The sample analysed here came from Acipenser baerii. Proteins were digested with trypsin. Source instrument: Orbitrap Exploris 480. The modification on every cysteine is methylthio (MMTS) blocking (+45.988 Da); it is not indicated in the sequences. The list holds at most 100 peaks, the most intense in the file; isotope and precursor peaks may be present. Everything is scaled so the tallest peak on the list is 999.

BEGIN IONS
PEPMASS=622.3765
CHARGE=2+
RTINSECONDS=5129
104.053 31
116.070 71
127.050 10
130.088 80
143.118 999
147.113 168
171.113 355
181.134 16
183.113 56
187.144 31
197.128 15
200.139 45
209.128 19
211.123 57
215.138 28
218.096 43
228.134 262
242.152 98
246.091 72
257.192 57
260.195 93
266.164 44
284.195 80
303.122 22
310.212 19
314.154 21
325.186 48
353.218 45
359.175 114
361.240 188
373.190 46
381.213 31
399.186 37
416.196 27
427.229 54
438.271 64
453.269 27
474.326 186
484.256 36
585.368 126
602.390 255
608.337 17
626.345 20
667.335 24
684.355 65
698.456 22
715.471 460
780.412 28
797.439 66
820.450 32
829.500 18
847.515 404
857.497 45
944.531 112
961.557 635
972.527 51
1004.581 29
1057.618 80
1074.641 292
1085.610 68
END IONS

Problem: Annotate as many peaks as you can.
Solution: 147.11 y1+ +K | 260.20 y2+ +I | 361.24 y3+ +T | 474.33 y4+ +L | 602.39 y5+ +Q | 715.47 y6+ +L | 171.11 b2+ +GI | 284.20 b3+ +L | 130.09 y1-NH3+ | 585.37 y5-NH3+ | 381.21 b4-NH3+ | 143.12 a2+ | 187.14 internal-LT-CO | 197.13 internal-LT-H2O | 200.14 internal-LN-CO | 215.14 internal-LT | 218.10 internal-NM-CO | 228.13 internal-LN | 246.09 internal-NM | 359.18 internal-LNM | 373.19 internal-MLQ | 104.05 immonium M

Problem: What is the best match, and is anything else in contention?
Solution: GILNMLQLTIK - firm, 99%